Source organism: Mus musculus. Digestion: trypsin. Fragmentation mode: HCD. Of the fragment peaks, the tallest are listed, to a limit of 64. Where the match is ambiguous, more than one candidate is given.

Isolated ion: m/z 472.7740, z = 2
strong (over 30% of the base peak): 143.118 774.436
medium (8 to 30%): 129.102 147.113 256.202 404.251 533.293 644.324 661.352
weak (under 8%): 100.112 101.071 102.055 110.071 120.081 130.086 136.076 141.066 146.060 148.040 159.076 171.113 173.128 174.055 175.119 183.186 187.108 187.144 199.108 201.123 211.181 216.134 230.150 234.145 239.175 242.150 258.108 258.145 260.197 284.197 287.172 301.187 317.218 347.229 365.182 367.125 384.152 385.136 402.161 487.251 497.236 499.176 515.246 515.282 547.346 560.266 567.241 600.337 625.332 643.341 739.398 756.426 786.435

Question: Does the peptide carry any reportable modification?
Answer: Yes. Mods: carbamidomethylation on the N-terminus.

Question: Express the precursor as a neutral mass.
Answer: 943.533 Da, found by subtracting 1.00728 from the m/z and multiplying the difference by 2.

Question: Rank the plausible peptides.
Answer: (cam)-ILQESGLK
Reliability: good

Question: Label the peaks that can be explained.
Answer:
a1	143.118
y7	774.436
y6	661.352
a2	256.202
y1-H2O	129.102
y6-NH3	644.324
y1	147.113
y4	404.251
y5	533.293
y6-H2O	643.341
y1-NH3	130.086
y3	317.218
b2	284.197
imm. Q	101.071
imm. E	102.055
y2	260.197
QE internal	258.108
y5-H2O	515.282
LQ internal	242.150
y7-H2O	756.426
QESG internal	402.161
b1	171.113
y5-H2O²⁺	258.145

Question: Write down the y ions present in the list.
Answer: y1, y2, y3, y4, y5, y6 and y7.

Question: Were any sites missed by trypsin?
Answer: No, none.